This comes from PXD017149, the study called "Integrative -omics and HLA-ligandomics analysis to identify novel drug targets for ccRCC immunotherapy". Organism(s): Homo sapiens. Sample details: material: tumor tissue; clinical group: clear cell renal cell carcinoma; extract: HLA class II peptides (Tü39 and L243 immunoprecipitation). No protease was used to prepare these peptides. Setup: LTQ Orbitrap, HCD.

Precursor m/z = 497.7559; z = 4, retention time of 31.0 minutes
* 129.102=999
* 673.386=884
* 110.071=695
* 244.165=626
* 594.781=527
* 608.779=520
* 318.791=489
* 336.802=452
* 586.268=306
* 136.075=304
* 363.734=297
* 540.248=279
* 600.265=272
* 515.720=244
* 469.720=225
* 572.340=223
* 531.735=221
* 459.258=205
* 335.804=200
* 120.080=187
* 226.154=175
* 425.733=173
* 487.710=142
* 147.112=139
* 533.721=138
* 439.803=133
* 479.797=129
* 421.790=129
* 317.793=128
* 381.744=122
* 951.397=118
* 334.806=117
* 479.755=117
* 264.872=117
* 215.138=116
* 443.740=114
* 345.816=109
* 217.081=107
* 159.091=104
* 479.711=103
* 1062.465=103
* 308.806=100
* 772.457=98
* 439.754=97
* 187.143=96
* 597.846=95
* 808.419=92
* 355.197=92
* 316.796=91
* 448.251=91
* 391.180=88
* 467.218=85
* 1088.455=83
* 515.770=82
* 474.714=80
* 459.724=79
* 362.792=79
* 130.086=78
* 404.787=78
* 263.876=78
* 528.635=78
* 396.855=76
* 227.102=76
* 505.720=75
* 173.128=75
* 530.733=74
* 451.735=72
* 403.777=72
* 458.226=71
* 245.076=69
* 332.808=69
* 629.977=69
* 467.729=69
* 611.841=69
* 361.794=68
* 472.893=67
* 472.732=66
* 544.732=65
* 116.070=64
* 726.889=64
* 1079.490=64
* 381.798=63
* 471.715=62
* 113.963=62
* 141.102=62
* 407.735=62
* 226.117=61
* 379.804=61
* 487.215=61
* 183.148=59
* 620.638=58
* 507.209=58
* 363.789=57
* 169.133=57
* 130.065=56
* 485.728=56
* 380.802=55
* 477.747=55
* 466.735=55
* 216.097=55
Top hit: KDEYACRVNHVTLSQPK (high, 99%)
Calculated mass: 1986.9945 Da; Bonds covered: 10 of 16; Protein: Beta-2-microglobulin (B2M, P61769); Taxon: Homo sapiens; Observed mass: 1986.994 Da; Residues whose order the peaks leave open: D2-E3, A5-N9, S14-Q15
Marked peaks:
ion	m/z
imm. H	110.071
y1-H2O+	129.102
y1-NH3+	130.086
imm. Y	136.075
y1+	147.112
b2-H2O+	226.117
y2-H2O+	226.154
b2-NH3+	227.102
y2+	244.165
y3-NH3+	355.197
y4+	459.258
b12+++	472.893
b8-NH3++	474.714
b9-NH3++	531.735
b9++	540.248
y5+	572.340
b10-NH3++	600.265
b10++	608.779
y16+++	620.638
y6+	673.386
y13++	726.889
y7+	772.457
y14++	808.419
b9-NH3+	1062.465
b9+	1079.490